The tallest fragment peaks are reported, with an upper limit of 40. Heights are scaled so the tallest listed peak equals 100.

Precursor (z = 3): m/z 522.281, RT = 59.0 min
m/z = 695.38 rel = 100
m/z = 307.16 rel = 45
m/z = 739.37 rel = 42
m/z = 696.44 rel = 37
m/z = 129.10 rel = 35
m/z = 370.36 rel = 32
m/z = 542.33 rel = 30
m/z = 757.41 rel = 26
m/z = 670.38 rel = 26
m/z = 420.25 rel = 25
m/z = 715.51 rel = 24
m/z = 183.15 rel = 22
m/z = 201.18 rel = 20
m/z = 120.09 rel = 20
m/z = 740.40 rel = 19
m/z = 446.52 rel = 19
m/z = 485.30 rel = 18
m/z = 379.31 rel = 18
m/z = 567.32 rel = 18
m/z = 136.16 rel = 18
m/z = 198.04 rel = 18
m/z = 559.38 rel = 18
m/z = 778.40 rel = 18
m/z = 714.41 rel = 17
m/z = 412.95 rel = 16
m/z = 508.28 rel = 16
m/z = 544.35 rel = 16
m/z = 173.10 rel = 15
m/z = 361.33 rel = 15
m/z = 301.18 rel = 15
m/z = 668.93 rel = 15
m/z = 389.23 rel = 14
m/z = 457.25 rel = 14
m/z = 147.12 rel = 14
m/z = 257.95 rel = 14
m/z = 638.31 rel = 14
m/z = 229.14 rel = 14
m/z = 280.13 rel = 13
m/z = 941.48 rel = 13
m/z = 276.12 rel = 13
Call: LRGSAGQSLGAFLC[Carbamidomethyl]K
Reliability: very strong, 99%
PTMs: carbamidomethylation on C14
Theoretical neutral mass: 1563.8191 Da
Matched intensity: 58%
Precursor neutral mass: 1563.821 Da
Stretches of unproven order: L1-A5
Peak identities:
m/z = 695.38 rel = 100 ion = y6
m/z = 307.16 rel = 45 ion = y2
m/z = 739.37 rel = 42 ion = b8-H2O
m/z = 696.44 rel = 37 ion = y6 M+1
m/z = 129.10 rel = 35 ion = y1-H2O
m/z = 370.36 rel = 32 ion = b8-H2O^2+
m/z = 542.33 rel = 30 ion = b6
m/z = 757.41 rel = 26 ion = b8
m/z = 670.38 rel = 26 ion = b7
m/z = 420.25 rel = 25 ion = y3
m/z = 715.51 rel = 24 ion = none
m/z = 183.15 rel = 22 ion = none
m/z = 201.18 rel = 20 ion = none
m/z = 120.09 rel = 20 ion = imm(F)
m/z = 740.40 rel = 19 ion = b8-H2O M+1
m/z = 446.52 rel = 19 ion = none
m/z = 485.30 rel = 18 ion = b5
m/z = 379.31 rel = 18 ion = b8^2+
m/z = 567.32 rel = 18 ion = y4
m/z = 136.16 rel = 18 ion = none
m/z = 198.04 rel = 18 ion = none
m/z = 559.38 rel = 18 ion = none
m/z = 778.40 rel = 18 ion = none
m/z = 714.41 rel = 17 ion = none
m/z = 412.95 rel = 16 ion = none
m/z = 508.28 rel = 16 ion = none
m/z = 544.35 rel = 16 ion = none
m/z = 173.10 rel = 15 ion = none
m/z = 361.33 rel = 15 ion = none
m/z = 301.18 rel = 15 ion = none
m/z = 668.93 rel = 15 ion = none
m/z = 389.23 rel = 14 ion = none
m/z = 457.25 rel = 14 ion = none
m/z = 147.12 rel = 14 ion = y1
m/z = 257.95 rel = 14 ion = none
m/z = 638.31 rel = 14 ion = y5
m/z = 229.14 rel = 14 ion = none
m/z = 280.13 rel = 13 ion = none
m/z = 941.48 rel = 13 ion = none
m/z = 276.12 rel = 13 ion = none

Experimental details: The study covers Rhizobium sp. Leaf68 and Sphingomonas sp. Leaf257. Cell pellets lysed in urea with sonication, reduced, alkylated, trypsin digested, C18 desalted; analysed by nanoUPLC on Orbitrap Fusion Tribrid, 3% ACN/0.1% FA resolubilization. Cleaved with trypsin. Setup: Orbitrap Fusion, HCD. Fragment m/z values are accurate only to about 0.5.